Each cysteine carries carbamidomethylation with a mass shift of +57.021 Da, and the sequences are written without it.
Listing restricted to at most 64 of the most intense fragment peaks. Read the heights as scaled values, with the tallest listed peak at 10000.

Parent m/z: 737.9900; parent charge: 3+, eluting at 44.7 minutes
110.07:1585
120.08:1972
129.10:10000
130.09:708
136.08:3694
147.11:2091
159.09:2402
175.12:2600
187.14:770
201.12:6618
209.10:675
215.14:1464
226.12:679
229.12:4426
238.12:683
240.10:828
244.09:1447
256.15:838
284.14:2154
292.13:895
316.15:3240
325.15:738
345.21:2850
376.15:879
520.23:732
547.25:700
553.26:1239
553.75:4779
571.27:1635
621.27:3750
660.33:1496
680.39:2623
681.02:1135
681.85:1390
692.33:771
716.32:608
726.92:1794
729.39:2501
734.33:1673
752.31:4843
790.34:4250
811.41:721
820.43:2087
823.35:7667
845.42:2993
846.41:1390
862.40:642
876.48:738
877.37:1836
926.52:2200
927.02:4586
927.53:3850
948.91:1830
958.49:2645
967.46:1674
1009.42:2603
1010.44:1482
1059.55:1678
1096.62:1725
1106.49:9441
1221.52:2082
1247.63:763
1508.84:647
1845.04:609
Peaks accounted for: 147.11 [y1] | 520.23 [y4] | 621.27 [y5] | 752.31 [y6] | 823.35 [y7] | 1009.42 [y8] | 1106.49 [y9] | 553.75 [y9^2] | 1221.52 [y10] | 229.12 [b2] | 316.15 [b3] | 571.27 [b6] | 734.33 [b7] | 862.40 [b8] | 129.10 [y1-H2O] | 130.09 [y1-NH3] | 553.26 [b6-H2O] | 716.32 [b7-H2O] | 201.12 [a2] | 244.09 [internal QD] | 256.15 [internal PW-CO] | 284.14 [internal PW] | 292.13 [internal YQ] | 547.25 [internal PGTYQ] | 136.08 [Imm-Y] | 159.09 [Imm-W]
Top hit: VESPGTYQQDPWAMTDEEK via the M+1 peak (confidence 70%) / VESPGTYQQ(+0.98)DPWAMTDEEK (confidence 10%)
From protein: AH receptor-interacting protein (AIP, O00170); Position in protein: 157-175; Organism: Homo sapiens; Measured neutral mass: 2210.948 Da (M+1 peak)

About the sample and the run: Source species: Homo sapiens. The proteins underwent trypsin digestion. Ions fragmented via HCD.